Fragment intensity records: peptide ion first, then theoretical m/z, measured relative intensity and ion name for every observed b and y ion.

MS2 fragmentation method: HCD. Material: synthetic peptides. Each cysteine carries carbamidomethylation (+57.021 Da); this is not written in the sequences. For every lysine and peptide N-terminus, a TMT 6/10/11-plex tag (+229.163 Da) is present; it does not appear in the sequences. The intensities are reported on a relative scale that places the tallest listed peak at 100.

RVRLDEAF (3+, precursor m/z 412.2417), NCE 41
166.0863 67 y1
193.6393 8 b1^2
237.1234 3 y2
321.2241 20 b3^2
377.7661 19 b4^2
386.2713 22 b1
435.2796 100 b5^2
485.3397 6 b2
499.8009 14 b6^2
641.4409 2 b3

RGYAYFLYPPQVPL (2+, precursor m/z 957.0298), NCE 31
229.1547 100 y2
328.2231 8 y3
386.2713 3 b1
443.2928 2 b2
550.8082 22 b7^2
553.3344 3 y5
606.3561 1 b3
632.3398 52 b8^2
650.3872 63 y6
677.3932 2 b4
680.8662 33 b9^2
729.3926 5 b10^2
793.4219 90 b11^2
813.4505 2 y7
840.4565 4 b5
842.9561 38 b12^2
987.5250 7 b6
1100.6090 20 b7
1236.6664 14 y10
1263.6724 83 b8
1360.7251 2 b9
1585.8364 8 b11
1684.9049 13 b12

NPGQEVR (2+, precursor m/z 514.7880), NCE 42
175.1190 100 y1
274.1874 88 y2
344.2131 92 b1
403.2299 6 y3
498.2874 24 b3
588.3100 9 y5
626.3459 37 b4
685.3628 57 y6
755.3885 56 b5
854.4570 7 b6

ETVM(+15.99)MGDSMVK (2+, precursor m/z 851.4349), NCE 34
359.2128 66 b1
376.2757 100 y1
460.2605 65 b2
475.3441 34 y2
559.3289 60 b3
606.3846 17 y3
693.4167 94 y4
706.3643 14 b4
808.4436 15 y5
837.4048 6 b5
865.4651 41 y6
996.5056 26 y7
1009.4532 15 b7
1096.4852 5 b8
1143.5410 4 y8
1227.5258 2 b9
1343.6571 4 y10

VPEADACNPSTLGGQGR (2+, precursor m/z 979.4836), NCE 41
175.1190 17 y1
232.1404 6 y2
329.2386 100 b1
360.1990 5 y3
417.2205 9 y4
426.2914 2 b2
474.2419 19 y5
555.3340 10 b3
587.3260 11 y6
626.3711 5 b4
688.3737 8 y7
741.3980 14 b5
775.4057 3 y8
812.4351 8 b6
872.4584 31 y9
972.4658 3 b7
986.5014 7 y10
1086.5087 5 b8
1146.5320 4 y11
1217.5691 27 y12
1332.5961 2 y13
1403.6332 5 y14
1532.6758 1 y15
1629.7285 9 y16

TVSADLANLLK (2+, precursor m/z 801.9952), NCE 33
331.2179 40 b1
376.2757 100 y1
430.2863 40 b2
489.3598 40 y2
517.3184 20 b3
602.4438 20 y3
703.3824 100 b5
716.4868 20 y4
787.5239 40 y5
816.4664 40 b6
887.5035 40 b7
900.6080 60 y6
1001.5465 20 b8
1114.6306 20 b9
1173.7041 40 y9
1227.7146 20 b10
1272.7725 20 y10

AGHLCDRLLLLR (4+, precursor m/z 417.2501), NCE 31
175.1190 22 y1
248.1475 31 b3^2
288.2030 9 y2
301.2073 8 b1
304.6895 3 b4^2
347.1817 7 b7^3
358.2288 61 b2
384.7048 2 b5^2
384.8764 2 b8^3
391.2375 4 y9^3
392.2818 21 y6^2
401.2871 17 y3
422.5710 4 b9^3
436.9238 7 y10^3
442.2183 5 b6^2
449.7953 11 y7^2
455.9310 4 y11^3
460.2657 3 b10^3
495.2877 47 b3
497.9604 1 b11^3
514.3712 10 y4
520.2689 2 b7^2
529.8106 100 y8^2
576.8109 4 b8^2
586.3526 92 y9^2
608.3718 3 b4
627.4552 9 y5
633.3529 7 b9^2
654.8821 1 y10^2
683.3928 4 y11^2
689.8950 6 b10^2

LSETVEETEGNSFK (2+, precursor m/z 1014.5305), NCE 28
343.2543 87 b1
376.2757 80 y1
430.2863 39 b2
523.3442 32 y2
559.3289 66 b3
610.3762 36 y3
660.3766 49 b4
724.4191 18 y4
759.4450 66 b5
781.4406 100 y5
888.4876 73 b6
910.4832 42 y6
1011.5308 76 y7
1017.5302 78 b7
1118.5779 18 b8
1140.5735 53 y8
1247.6205 52 b9
1269.6160 69 y9
1304.6420 9 b10
1368.6844 29 y10
1418.6848 21 b11
1469.7322 35 y11
1505.7169 12 b12
1598.7747 10 y12
1685.8068 31 y13

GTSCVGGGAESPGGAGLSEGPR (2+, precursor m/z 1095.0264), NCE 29
175.1190 11 y1
272.1717 8 y2
287.1917 14 b1
329.1932 100 y3
388.2393 24 b2
458.2358 8 y4
475.2714 22 b3
545.2678 14 y5
635.3020 57 b4
658.3519 5 y6
715.3734 17 y7
734.3704 61 b5
786.4105 7 y8
791.3919 29 b6
843.4319 13 y9
848.4134 23 b7
900.4534 9 y10
905.4348 22 b8
976.4719 28 b9
997.5061 91 y11
1084.5382 92 y12
1105.5145 86 b10
1192.5465 92 b11
1213.5808 19 y13
1284.6179 13 y14
1289.5994 3 b12
1341.6393 20 y15
1346.6208 10 b13
1398.6608 25 y16
1403.6422 10 b14
1455.6823 93 y17
1474.6793 17 b15
1531.7008 9 b16
1554.7507 21 y18
1644.7849 14 b17
1714.7814 15 y19
1731.8169 6 b18
1801.8134 15 y20
1860.8595 30 b19
1902.8611 6 y21
1917.8810 4 b20

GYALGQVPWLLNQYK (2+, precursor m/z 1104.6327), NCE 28
287.1917 4 b1
376.2757 19 y1
450.2550 10 b2
521.2921 18 b3
539.3391 13 y2
634.3762 27 b4
645.8740 3 y8^2
667.3976 9 y3
691.3976 10 b5
695.4082 1 y9^2
781.4406 18 y4
819.4562 44 b6
894.5247 14 y5
918.5247 100 b7
1007.6087 8 y6
1193.6880 2 y7
1201.6567 5 b9
1290.7407 61 y8
1314.7407 6 b10
1389.8092 6 y9
1427.8248 4 b11
1517.8678 2 y10
1574.8893 5 y11
1759.0104 1 y13

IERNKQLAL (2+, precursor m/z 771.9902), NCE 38
132.1019 2 y1
203.1390 3 y2
343.2543 21 b1
472.2969 21 b2
536.3455 62 y7^2
550.3530 21 b5^2
614.3823 100 b6^2
628.3979 20 b3
670.9244 98 b7^2
706.4429 87 b8^2
742.4409 20 b4
801.5396 11 y5
915.5825 18 y6
1071.6836 13 y7
1200.7262 11 y8
1227.7573 5 b6

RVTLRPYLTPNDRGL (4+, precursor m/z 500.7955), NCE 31
336.1772 83 y6^2
345.2245 33 y3
410.2624 17 b8^3
443.9450 100 b9^3
514.3102 17 b11^3
552.6525 67 b12^3
574.2944 17 y5
665.4139 17 b9^2
671.3471 83 y6

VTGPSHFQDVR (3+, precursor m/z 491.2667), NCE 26
175.1190 4 y1
274.1874 77 y2
329.2386 2 b1
389.2143 2 y3
401.2037 7 y6^2
404.7294 21 b6^2
478.2636 10 b7^2
487.3078 9 b3
517.2729 10 y4
542.2928 7 b8^2
572.2807 2 y10^2
599.8063 100 b9^2
649.3406 2 b10^2
664.3413 23 y5
671.3926 19 b5
801.4002 3 y6
808.4515 4 b6
888.4323 2 y7

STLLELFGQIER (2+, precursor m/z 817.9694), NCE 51
175.1190 85 y1
304.1616 11 y2
317.2022 60 b1
417.2456 11 y3
418.2499 92 b2
531.3340 100 b3
545.3042 3 y4
602.3256 8 y5
644.4180 68 b4
749.3940 5 y6
773.4606 82 b5
862.4781 7 y7
886.5447 13 b6
991.5208 2 y8
1033.6132 2 b7
1104.6047 2 y9